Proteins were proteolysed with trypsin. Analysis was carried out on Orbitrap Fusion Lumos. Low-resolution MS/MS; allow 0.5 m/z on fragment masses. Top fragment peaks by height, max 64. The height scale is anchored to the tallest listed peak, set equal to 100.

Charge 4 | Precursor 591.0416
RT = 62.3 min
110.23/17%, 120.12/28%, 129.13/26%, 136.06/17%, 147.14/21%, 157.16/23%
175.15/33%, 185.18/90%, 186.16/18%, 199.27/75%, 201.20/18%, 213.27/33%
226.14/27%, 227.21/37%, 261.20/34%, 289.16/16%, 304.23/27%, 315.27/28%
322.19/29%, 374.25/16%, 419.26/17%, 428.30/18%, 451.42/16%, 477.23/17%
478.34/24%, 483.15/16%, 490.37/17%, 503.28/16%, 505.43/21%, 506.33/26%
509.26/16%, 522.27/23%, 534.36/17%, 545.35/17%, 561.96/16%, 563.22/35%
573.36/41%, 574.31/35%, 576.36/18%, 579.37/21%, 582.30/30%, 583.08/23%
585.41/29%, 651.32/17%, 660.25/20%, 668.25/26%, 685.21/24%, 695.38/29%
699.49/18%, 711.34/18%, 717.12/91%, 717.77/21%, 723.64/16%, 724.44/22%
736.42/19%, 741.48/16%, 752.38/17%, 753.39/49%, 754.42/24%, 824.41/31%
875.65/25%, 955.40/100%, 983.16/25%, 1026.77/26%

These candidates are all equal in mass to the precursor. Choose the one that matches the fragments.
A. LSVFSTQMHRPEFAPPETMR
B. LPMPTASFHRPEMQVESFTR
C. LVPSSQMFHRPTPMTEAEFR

Final answer: C, LVPSSQMFHRPTPMTEAEFR.

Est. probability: 0.99
Ion assignments: 175.15 is y(1) | 322.19 is y(2) | 451.42 is y(3) | 226.14 is y(3)(2+) | 522.27 is y(4) | 651.32 is y(5) | 752.38 is y(6) | 668.25 is y(11)(2+) | 736.42 is y(12)(2+) | 875.65 is y(14)(2+) | 983.16 is y(16)(2+) | 1026.77 is y(17)(2+) | 717.12 is y(18)(3+) | 213.27 is b(2) | 199.27 is b(4)(2+) | 157.16 is y(1)-H2O | 304.23 is y(2)-H2O | 185.18 is a(2) | 110.23 is imm. H | 120.12 is imm. F